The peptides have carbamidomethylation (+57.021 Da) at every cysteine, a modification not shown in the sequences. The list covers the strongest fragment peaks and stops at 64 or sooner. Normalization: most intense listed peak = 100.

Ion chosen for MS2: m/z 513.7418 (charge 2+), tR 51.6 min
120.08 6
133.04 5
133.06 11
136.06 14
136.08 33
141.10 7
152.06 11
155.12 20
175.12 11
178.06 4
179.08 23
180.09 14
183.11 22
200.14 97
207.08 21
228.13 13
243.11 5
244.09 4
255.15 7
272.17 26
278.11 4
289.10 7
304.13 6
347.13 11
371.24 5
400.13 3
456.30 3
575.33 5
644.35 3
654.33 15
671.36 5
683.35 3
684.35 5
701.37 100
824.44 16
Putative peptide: NIGS[Phospho]GFVPR, probability 99%
Modifications: phosphorylation on S4; Elemental formula: C42H68N13O15P; Monoisotopic mass: 1025.4695 Da; Error: -0.5 ppm; Share of listed intensity explained: 50%; Precursor neutral mass: 1025.469 Da
Explained peaks: 175.12 is y1, 272.17 is y2, 371.24 is y3, 575.33 is y5, 228.13 is b2, 255.15 is y2-17, 644.35 is y6-98, 701.37 is y7-98, 200.14 is a2, 120.08 is imm. F

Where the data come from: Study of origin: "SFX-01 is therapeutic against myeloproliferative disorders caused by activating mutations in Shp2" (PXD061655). Derived from Mus musculus. Recorded for this sample: material: CD11b+ myeloid bone marrow cells; genotype: Ptpn11 D61G heterozygous; time: 2 h; medium: serum-free medium; extract: TiO2-enriched phosphopeptides. The digesting enzyme was trypsin. MS/MS acquired on Q Exactive.